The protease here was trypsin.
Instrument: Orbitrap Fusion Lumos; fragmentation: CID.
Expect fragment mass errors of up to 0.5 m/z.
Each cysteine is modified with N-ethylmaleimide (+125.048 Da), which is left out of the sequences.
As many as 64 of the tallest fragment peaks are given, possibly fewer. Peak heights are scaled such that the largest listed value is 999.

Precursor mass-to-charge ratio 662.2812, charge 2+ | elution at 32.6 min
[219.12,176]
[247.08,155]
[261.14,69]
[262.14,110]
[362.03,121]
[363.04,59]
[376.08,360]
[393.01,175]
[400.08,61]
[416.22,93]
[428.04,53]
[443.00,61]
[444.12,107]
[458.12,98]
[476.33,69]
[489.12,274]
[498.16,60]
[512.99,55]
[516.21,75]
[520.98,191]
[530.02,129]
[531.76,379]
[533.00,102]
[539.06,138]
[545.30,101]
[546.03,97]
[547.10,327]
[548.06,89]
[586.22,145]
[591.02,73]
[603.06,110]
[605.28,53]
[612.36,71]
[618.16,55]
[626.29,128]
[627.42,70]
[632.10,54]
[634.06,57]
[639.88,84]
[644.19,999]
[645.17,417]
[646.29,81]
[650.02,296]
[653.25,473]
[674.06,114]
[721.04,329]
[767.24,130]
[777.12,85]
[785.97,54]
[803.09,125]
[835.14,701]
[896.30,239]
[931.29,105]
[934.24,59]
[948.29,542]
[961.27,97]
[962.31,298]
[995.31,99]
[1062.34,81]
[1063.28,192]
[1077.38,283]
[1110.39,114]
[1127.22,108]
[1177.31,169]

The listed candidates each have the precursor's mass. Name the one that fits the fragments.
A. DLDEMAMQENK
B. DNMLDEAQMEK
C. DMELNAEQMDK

Final answer: C, DMELNAEQMDK. For the b and y ions, the match counts are 5 for A, 2 for B and 18 for C.

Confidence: confident, 99%
Assigned peaks: y2 262.14, y3 393.01, y4 520.98, y5 650.02, y6 721.04, y7 835.14, y8 948.29, y9 1077.38, y9(2+) 539.06, b2 247.08, b3 376.08, b4 489.12, b5 603.06, b6 674.06, b7 803.09, b8 931.29, b9 1062.34, b10 1177.31, y5-H2O 632.10, b5-NH3 586.22, b7-NH3 785.97, a2 219.12, precursor-H2O(2+) 653.25